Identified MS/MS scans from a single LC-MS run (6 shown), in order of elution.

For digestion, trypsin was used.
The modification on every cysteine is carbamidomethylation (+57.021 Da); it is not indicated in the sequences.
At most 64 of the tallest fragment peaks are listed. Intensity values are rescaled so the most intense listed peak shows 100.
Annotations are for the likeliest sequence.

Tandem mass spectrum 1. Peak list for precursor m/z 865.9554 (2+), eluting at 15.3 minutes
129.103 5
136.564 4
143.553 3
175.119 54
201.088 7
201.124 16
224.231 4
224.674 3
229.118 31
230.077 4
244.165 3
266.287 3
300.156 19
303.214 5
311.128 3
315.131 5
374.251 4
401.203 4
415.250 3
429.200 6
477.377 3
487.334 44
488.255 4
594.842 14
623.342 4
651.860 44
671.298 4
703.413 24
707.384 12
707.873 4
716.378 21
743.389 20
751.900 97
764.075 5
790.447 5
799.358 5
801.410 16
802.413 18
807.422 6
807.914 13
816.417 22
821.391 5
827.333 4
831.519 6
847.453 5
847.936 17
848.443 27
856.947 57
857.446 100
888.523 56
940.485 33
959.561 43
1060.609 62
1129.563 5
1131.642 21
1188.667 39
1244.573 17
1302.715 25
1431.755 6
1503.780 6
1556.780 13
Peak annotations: y1 = 175.119 | int(EA) = 201.088 | a2 = 201.124 | b2 = 229.118 | b3 = 300.156 | y2 = 303.214 | int(AEN) = 315.131 | y3 = 374.251 | a4 = 401.203 | b4 = 429.200 | y4 = 487.334 | y12²⁺ = 594.842 | y13²⁺ = 651.860 | b7 = 671.298 | y6 = 703.413 | y14-NH3²⁺ = 707.873 | y14²⁺ = 716.378 | y15-NH3²⁺ = 743.389 | y15²⁺ = 751.900 | y16-H2O²⁺ = 807.422 | y16-NH3²⁺ = 807.914 | y16²⁺ = 816.417 | precursor-H2O²⁺ = 856.947 | precursor-NH3²⁺ = 857.446 | y8 = 888.523 | y9 = 959.561 | y10 = 1060.609 | y11 = 1131.642 | y12 = 1188.667 | b13 = 1244.573 | y13 = 1302.715 | y14 = 1431.755 | b16 = 1556.780
Assignment: VEAENGATAGKTDLAKR, 99%
Intensity explained: 81%; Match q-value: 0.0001; Measured neutral mass: 1729.896 Da

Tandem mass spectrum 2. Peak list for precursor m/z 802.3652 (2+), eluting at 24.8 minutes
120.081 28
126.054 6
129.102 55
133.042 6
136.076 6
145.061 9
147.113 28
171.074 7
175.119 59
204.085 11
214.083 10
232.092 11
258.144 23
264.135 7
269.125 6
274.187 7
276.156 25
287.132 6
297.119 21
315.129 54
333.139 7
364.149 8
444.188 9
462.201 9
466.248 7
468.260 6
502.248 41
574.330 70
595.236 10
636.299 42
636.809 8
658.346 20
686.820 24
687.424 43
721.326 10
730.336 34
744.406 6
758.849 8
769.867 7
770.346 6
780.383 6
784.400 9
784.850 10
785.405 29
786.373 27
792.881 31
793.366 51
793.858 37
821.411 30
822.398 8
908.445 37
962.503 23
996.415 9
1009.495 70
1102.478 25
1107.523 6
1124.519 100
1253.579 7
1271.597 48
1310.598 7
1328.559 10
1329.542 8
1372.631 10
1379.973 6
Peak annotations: imm(F) = 120.081 | y1-H2O = 129.102 | imm(Y) = 136.076 | b2 = 145.061 | y1 = 147.113 | b3-H2O = 214.083 | b3 = 232.092 | y2-H2O = 258.144 | y2 = 276.156 | b4-H2O = 315.129 | b4 = 333.139 | int(TFD) = 364.149 | b5-H2O = 462.201 | y4 = 502.248 | b6 = 595.236 | y10²⁺ = 636.299 | y5 = 658.346 | y11²⁺ = 686.820 | y12-H2O²⁺ = 721.326 | y12²⁺ = 730.336 | y13²⁺ = 758.849 | precursor-H2O²⁺ = 793.366 | precursor-NH3²⁺ = 793.858 | y6 = 821.411 | y7 = 908.445 | y8 = 1009.495 | b10 = 1102.478 | y9 = 1124.519 | y10-H2O = 1253.579 | y10 = 1271.597 | b12 = 1328.559 | y11 = 1372.631
Assignment: SGSTFDTSYRPEEK, 99%
Intensity explained: 65%; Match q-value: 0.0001; Measured neutral mass: 1602.716 Da

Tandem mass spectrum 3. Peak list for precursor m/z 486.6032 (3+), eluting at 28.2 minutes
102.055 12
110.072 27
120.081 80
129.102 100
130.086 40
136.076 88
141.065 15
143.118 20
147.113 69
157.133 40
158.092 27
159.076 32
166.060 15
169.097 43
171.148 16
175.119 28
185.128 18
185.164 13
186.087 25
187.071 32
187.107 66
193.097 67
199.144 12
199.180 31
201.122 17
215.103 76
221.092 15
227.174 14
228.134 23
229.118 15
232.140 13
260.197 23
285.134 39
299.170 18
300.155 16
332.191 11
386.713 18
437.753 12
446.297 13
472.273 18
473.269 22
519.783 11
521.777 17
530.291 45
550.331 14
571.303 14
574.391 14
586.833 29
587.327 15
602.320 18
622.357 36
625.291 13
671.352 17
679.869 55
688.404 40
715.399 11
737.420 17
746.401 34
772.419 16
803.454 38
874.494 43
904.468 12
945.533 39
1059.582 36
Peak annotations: y1-H2O = 129.102 | y1-NH3 = 130.086 | y1 = 147.113 | a2 = 187.107 | b2 = 215.103 | y2 = 260.197 | int(ALN) = 299.170 | int(DAL) = 300.155 | y8²⁺ = 437.753 | y4 = 446.297 | y9²⁺ = 473.269 | y10-NH3²⁺ = 521.777 | y10²⁺ = 530.291 | y5 = 574.391 | y11²⁺ = 586.833 | y12²⁺ = 622.357 | y13-NH3²⁺ = 671.352 | y13²⁺ = 679.869 | y7 = 803.454 | y8 = 874.494 | y9 = 945.533 | y10 = 1059.582
Assignment: VDALNAANDKSVIK, 99%
Intensity explained: 44%; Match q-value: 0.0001; Measured neutral mass: 1456.788 Da

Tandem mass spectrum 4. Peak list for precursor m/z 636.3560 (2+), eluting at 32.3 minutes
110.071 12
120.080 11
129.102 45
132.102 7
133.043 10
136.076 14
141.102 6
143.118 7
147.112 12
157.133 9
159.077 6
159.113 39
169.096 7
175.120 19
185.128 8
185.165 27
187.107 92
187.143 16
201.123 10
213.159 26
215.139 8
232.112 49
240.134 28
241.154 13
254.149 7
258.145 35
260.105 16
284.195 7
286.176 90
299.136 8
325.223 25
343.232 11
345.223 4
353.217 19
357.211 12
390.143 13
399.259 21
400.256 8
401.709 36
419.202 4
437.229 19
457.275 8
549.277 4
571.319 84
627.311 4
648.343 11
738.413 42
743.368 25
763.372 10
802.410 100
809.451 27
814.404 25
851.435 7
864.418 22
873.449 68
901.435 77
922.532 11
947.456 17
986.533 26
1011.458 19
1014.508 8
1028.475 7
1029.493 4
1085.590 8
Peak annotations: y1-H2O = 129.102 | y1 = 147.112 | a2 = 159.113 | b2-H2O = 169.096 | b2 = 187.107 | int(PGV) = 254.149 | int(VIA) = 284.195 | b3 = 286.176 | b4 = 399.259 | y4 = 400.256 | y8²⁺ = 401.709 | y9²⁺ = 437.229 | y5 = 457.275 | y8-CH4SO = 738.413 | y8 = 802.410 | y9-CH4SO = 809.451 | y9 = 873.449 | y10-CH4SO = 922.532 | y10 = 986.533 | y11 = 1085.590
Assignment: SVVIAPTM(+15.99)GPGVK, 99%
Intensity explained: 47%; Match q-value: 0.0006; Measured neutral mass: 1270.697 Da

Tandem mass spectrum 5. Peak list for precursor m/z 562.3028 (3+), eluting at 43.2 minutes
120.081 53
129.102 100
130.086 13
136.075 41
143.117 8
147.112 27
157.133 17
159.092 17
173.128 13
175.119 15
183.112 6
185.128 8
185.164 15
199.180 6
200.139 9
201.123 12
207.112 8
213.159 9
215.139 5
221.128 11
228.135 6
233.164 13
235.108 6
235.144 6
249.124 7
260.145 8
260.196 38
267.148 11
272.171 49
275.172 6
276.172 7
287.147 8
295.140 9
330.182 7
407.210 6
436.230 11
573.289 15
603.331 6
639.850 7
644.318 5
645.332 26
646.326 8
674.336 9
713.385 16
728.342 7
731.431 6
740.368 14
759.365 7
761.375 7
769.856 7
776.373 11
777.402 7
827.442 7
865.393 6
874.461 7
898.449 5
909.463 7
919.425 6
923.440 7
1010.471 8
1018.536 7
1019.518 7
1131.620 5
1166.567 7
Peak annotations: imm(F) = 120.081 | y1-H2O = 129.102 | y1-NH3 = 130.086 | y1 = 147.112 | b2 = 260.145 | y2 = 260.196 | b3 = 407.210 | y5 = 603.331 | y11²⁺ = 639.850 | y12²⁺ = 713.385 | y6 = 731.431 | b13-NH3²⁺ = 761.375 | y9 = 1018.536 | y10 = 1131.620
Assignment: MKFFIDTAKVEDIK, 99%
Intensity explained: 36%; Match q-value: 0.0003; Measured neutral mass: 1683.887 Da

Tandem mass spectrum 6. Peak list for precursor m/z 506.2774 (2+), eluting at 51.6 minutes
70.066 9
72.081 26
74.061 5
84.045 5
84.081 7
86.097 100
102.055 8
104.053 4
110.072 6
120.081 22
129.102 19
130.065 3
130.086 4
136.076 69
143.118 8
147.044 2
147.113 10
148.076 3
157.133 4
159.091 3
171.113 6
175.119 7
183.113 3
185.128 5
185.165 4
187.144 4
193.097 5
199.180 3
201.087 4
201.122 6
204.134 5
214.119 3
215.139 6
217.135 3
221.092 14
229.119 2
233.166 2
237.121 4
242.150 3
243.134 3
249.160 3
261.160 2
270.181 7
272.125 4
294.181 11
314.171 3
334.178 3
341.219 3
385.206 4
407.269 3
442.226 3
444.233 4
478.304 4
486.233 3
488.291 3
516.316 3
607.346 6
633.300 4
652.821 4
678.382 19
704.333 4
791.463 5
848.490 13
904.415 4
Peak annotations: imm(E-H2O) = 84.045 | imm(K-NH3) = 84.081 | imm(L/I) = 86.097 | imm(E) = 102.055 | imm(F) = 120.081 | y1-H2O = 129.102 | y1-NH3 = 130.086 | imm(Y) = 136.076 | int(GI-CO) = 143.118 | y1 = 147.113 | int(IA-CO) = 157.133 | int(GI) = 171.113 | int(IA) = 185.128 | a2 = 193.097 | int(AE) = 201.087 | b2 = 221.092 | int(LF-CO) = 233.166 | int(GIA) = 242.150 | int(LF) = 261.160 | int(AEA) = 272.125 | y2 = 294.181 | int(IAE) = 314.171 | b3 = 334.178 | int(IAEA) = 385.206 | y3 = 407.269 | y4 = 478.304 | y5 = 607.346 | y6 = 678.382 | y7 = 791.463 | y8 = 848.490
Assignment: YGIAEALFK, 99%
Intensity explained: 70%; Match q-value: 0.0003; Measured neutral mass: 1010.540 Da